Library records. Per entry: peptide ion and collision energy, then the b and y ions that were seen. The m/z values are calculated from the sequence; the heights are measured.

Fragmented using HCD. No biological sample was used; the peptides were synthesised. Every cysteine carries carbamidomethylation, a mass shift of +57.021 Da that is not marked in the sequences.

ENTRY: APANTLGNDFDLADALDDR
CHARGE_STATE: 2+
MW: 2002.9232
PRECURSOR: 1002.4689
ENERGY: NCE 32
   m/z (Th)  norm. int.         Ion
   1835.841          80         y17
   1764.803          50         y16
   1650.761         140         y15
   1549.713         350         y14
   1436.629        1000         y13
   1415.644          20         b14
   1379.607         230         y12
   1265.564         250         y11
   1229.580          20         b12
   1150.537         390         y10
   1116.496          40         b11
   1003.469         270          y9
    966.950          70       y18^2
    888.442         470          y8
    854.400          50          b9
    775.358         320          y7
    739.373          20          b8
    704.321         260          y6
    625.330          30          b7
    589.294         770          y5
    568.309          80          b6
    518.257         130          y4
    455.225         140          b5
    405.173         180          y3
    354.177         200          b4
    290.146         730          y2
    240.134         150          b3
    175.119         380          y1
    169.097         380          b2

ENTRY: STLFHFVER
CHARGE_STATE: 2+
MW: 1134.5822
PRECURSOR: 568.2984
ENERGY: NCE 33
   m/z (Th)  norm. int.         Ion
    961.478          20          b8
    947.510         270          y7
    834.426         740          y6
    832.435          20          b7
    733.367          50          b6
    687.357        1000          y5
    586.298          90          b5
    550.298         830          y4
    524.782         150        y8^2
    474.259         300        y7^2
    449.239          20          b4
    417.716         400        y6^2
    403.230         190          y3
    344.182         620        y5^2
    304.162          80          y2
    302.171         150          b3
    189.087         250          b2
    175.119         230          y1

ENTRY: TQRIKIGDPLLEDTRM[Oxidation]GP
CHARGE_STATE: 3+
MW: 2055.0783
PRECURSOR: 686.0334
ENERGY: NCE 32
   m/z (Th)  norm. int.         Ion
   1144.567         310         y10
   1047.514         200          y9
    934.430         860          y8
    912.526         980          b8
    821.346         740          y7
    797.499         100          b7
    740.412         140       b13^2
    692.303         360          y6
    658.811          60       y12^2
    630.300          60       y11^2
    627.394         180          b5
    618.377         240       b11^2
    577.276         500          y5
    572.787         380       y10^2
    561.835         750       b10^2
    505.293         240        b9^2
    499.299         150          b4
    456.767        1000        b8^2
    386.215         120          b3
    370.742         170        b6^2
    320.127         660          y3
    230.114         150          b2
    173.092         130          y2
    116.071         620          y1

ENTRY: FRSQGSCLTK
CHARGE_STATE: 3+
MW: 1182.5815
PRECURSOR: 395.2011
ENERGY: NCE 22
   m/z (Th)  norm. int.         Ion
    823.352         100          b7
    665.329         820          y6
    663.321         130          b6
    608.307         390          y5
    576.289         180          b5
    521.275        1000          y4
    519.267         320          b4
    518.764         210        y9^2
    468.721          20        b8^2
    440.713          40        y8^2
    412.179          70        b7^2
    391.209          80          b3
    361.245         580          y3
    333.168         150        y6^2
    332.164         230        b6^2
    304.657         190        y5^2
    304.177         150          b2
    288.648          40        b5^2
    261.141         150        y4^2
    260.137         210        b4^2
    248.160         430          y2
    196.108          20        b3^2
    181.126          20        y3^2
    152.592          10        b2^2
    147.113         270          y1

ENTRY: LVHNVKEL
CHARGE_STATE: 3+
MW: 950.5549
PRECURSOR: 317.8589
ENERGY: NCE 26
   m/z (Th)  norm. int.         Ion
    739.410          80          y6
    602.351         320          y5
    563.330          40          b5
    488.308          60          y4
    464.262          70          b4
    419.743         690        y7^2
    410.737         100        b7^2
    389.239         250          y3
    370.208        1000        y6^2
    350.219         110          b3
    346.216          20        b6^2
    261.145          40          y2
    232.634          20        b4^2
    213.160          30          b2
    175.613          30        b3^2
    132.102         180          y1

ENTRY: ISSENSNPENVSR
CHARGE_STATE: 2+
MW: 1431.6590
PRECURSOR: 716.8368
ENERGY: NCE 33
   m/z (Th)  norm. int.         Ion
   1319.582         100         y12
   1232.550         140         y11
   1145.518          70         y10
   1016.476         250          y9
    902.433         250          y8
    815.401         240          y7
    732.316          20          b7
    701.358        1000          y6
    618.273          10          b6
    604.305          50          y5
    573.263          20       y10^2
    531.241          20          b5
    475.262         120          y4
    417.198          20          b4
    361.219          70          y3
    351.182          30        y6^2
    288.155          10          b3
    262.151         140          y2
    201.123         100          b2
    175.119          50          y1

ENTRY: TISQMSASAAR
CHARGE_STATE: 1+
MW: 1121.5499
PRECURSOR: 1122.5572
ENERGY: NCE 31
   m/z (Th)  norm. int.         Ion
    693.335         130          y7
    562.294         120          y6
    561.270         190          b5
    430.230         140          b4
    404.225         100          y4
    215.139         160          b2
    175.119        1000          y1